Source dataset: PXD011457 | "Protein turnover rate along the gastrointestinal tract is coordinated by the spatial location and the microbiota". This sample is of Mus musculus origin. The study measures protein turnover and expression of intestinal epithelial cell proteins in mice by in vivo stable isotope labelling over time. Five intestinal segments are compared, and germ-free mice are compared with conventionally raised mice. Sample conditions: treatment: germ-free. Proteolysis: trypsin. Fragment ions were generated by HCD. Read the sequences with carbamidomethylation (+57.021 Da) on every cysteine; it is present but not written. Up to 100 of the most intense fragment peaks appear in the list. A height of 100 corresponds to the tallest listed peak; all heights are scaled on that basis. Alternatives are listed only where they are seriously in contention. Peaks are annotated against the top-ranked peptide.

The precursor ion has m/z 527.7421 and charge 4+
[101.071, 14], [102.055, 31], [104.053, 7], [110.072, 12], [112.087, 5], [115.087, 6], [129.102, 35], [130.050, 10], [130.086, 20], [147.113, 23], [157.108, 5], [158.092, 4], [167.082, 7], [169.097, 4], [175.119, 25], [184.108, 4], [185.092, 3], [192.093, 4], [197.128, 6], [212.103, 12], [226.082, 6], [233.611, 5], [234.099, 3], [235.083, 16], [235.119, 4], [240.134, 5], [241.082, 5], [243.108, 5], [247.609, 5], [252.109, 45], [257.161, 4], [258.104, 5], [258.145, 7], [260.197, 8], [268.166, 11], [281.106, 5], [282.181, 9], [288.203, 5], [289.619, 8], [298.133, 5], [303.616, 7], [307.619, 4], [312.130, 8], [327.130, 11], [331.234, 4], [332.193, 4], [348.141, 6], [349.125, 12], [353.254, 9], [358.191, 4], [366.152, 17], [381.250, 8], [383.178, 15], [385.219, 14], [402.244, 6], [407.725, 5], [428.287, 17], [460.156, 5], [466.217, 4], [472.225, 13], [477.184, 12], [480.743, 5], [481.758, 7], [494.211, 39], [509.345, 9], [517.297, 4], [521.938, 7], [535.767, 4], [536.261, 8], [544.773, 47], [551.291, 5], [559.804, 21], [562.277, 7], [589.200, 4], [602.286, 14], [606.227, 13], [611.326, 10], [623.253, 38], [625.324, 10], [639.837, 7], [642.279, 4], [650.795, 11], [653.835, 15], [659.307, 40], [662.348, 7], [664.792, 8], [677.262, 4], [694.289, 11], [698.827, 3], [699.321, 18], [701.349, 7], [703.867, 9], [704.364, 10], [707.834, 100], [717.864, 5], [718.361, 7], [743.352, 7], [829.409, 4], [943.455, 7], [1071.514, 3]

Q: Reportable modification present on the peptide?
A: No modification to report.

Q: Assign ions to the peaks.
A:
ion	m/z
y1	175.119
y2	288.203
y3	402.244
y4	562.277
y7++	480.743
y8++	544.773
y9++	602.286
y10++	659.307
y11++	707.834
y11+++	472.225
y12++	743.352
b2	252.109
b3	366.152
b4	494.211
b4++	247.609
b5	623.253
b5++	312.130
b6	694.289
y1-H2O	157.108
y1-NH3	158.092
y3-NH3	385.219
y5-NH3	701.349
y6-NH3	829.409
y7-NH3	943.455
y8-NH3	1071.514
y8-NH3++	536.261
y10-NH3++	650.795
y11-H2O++	698.827
y11-NH3++	699.321
b2-H2O	234.099
b2-NH3	235.083
b3-H2O	348.141
b3-NH3	349.125
b4-NH3	477.184
b5-NH3	606.227
b5-NH3++	303.616
b6-NH3	677.262
a4	466.217
int AP	169.097
int PN-CO	184.108
int PN	212.103
int NQ	243.108
int PND	327.130
imm(Q)	101.071
imm(E)	102.055
imm(H)	110.072
imm(R-NH3)	112.087

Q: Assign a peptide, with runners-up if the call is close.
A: NHNQEAPNDQNQRCNLR
Estimated confidence: near certain

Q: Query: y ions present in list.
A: y1, y2, y3, y4, y7, y8, y9, y10, y11 and y12.

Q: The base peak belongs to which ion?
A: Peak at m/z 707.834, assigned y11++: the last 11 residues (PNDQNQRCNLR), charge 2+.